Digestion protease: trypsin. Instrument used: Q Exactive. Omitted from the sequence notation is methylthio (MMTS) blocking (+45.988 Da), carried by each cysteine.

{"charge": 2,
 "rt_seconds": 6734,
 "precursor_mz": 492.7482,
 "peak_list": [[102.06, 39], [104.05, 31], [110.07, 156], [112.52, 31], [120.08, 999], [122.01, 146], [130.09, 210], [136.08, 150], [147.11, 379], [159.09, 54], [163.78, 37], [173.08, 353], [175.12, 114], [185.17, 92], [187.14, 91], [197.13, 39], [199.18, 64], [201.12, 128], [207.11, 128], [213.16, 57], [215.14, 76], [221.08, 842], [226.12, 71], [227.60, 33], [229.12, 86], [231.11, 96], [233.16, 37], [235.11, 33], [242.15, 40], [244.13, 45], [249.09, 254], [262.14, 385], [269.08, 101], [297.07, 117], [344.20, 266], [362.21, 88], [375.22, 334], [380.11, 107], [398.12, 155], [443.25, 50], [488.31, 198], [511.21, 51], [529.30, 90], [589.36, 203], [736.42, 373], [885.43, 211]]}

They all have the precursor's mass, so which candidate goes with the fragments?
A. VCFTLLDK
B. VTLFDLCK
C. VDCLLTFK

Final answer: A, VCFTLLDK.

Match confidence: very strong, 99%
Assignments: {"147.11": "y(1) +K", "262.14": "y(2) +D", "375.22": "y(3) +L", "488.31": "y(4) +L", "589.36": "y(5) +T", "736.42": "y(6) +F", "885.43": "y(7) +C", "130.09": "y(1)-NH3", "244.13": "y(2)-H2O", "221.08": "a(2)", "187.14": "int. TL-CO", "197.13": "int. TL-H2O", "201.12": "int. LD-CO", "215.14": "int. TL", "229.12": "int. LD", "269.08": "int. CF-CO", "297.07": "int. CF", "344.20": "int. FTL-H2O", "362.21": "int. FTL", "380.11": "int. CFT-H2O", "398.12": "int. CFT", "443.25": "int. TLLD", "511.21": "int. CFTL", "120.08": "Imm-F"}